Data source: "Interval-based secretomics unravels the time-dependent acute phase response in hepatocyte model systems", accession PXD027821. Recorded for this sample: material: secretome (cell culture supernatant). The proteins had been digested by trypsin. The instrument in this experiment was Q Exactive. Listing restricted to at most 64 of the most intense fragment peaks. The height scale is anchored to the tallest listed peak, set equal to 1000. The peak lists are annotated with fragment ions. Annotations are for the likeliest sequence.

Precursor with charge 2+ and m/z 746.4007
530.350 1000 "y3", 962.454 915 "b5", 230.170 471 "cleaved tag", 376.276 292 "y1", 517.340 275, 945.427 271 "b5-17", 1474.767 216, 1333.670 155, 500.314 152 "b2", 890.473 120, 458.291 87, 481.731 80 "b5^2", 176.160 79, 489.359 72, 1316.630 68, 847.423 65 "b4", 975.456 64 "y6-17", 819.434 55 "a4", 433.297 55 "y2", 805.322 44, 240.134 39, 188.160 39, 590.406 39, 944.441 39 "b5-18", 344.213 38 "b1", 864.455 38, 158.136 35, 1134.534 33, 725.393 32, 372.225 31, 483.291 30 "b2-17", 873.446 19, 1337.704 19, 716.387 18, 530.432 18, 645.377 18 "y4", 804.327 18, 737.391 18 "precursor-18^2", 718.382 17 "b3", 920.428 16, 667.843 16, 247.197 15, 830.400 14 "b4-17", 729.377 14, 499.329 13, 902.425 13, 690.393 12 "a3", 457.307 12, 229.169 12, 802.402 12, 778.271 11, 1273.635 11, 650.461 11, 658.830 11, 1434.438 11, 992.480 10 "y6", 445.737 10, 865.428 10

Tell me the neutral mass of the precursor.
It is 1490.787 Da, since (m/z − 1.00728) × 2 gives that value.

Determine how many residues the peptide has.
The peptide has 8 residues.

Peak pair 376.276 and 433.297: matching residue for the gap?
Here the gap is 57.021, a match for glycine (G) with its residue mass of 57.021.

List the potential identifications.
1. (tmt)-NRW(diox)EDPGK(tmt) (highly likely)

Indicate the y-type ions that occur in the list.
y1, y2, y3, y4 and y6.

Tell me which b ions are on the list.
b1, b2, b3, b4 and b5.

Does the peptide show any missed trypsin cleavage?
1 left uncut: after R2.

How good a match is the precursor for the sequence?
m/z calculated: 746.4014. Resulting error: -1.0 ppm.